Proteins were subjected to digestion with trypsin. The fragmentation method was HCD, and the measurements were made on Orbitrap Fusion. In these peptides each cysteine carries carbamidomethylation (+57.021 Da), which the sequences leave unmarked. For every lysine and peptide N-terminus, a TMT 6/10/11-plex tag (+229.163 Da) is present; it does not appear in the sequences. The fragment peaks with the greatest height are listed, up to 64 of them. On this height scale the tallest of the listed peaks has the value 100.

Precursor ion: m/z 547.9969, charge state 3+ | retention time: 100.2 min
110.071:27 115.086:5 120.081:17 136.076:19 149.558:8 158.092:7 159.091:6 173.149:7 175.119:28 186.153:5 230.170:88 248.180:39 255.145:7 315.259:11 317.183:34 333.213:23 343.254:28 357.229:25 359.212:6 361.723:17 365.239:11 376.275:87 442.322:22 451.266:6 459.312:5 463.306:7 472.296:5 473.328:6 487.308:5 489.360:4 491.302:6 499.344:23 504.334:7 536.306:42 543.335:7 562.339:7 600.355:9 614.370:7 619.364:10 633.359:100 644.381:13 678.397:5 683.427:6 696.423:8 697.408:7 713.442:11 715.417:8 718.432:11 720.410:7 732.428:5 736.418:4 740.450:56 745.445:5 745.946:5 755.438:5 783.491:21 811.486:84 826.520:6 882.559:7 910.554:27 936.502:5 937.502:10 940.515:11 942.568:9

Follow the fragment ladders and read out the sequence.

Precursor m/z = 547.9969, charge = 3+, neutral mass = 1640.969 Da.

Series: y; read from: C-terminus; start: water plus a proton (19.018):
y1 376.275: +357.257 = K(+229.16)
y2 536.306: +160.031 = C(+57.02)
y3 633.359: +97.053 = P
y4 732.428: +99.069 = V
Spacing between the final y ion and MH+: 909.55 = a gap, not read here

We read the b series from the N-terminus, starting from a proton (1.007):
b1 343.254: +342.247 = L/I with the terminal +229.16
b2 442.322: +99.068 = V
b3 499.344: +57.022 = G
b5 683.427: +184.083 = a gap, perhaps P + S
b6 740.450: +57.023 = G
b7 811.486: +71.036 = A
b8 910.554: +99.068 = V

Combined: LVG(184.083 Da)GAVVPCK. These steps give only the mass of each gap. L = Leu or Ile.

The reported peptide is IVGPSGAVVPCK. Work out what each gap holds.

Gap 184.083 -> PS (184.085)
Calculated mass 1640.969 Da; observed 1640.969 Da.

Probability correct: 99%
Annotated peaks: cleaved tag (230.170); a1+ (315.259); y3++ (317.183); b1+ (343.254); y1+ (376.275); b2+ (442.322); b3+ (499.344); y2+ (536.306); y3+ (633.359); b5+ (683.427); y4+ (732.428); b6+ (740.450); a7+ (783.491); b7+ (811.486); a8+ (882.559); b8+ (910.554)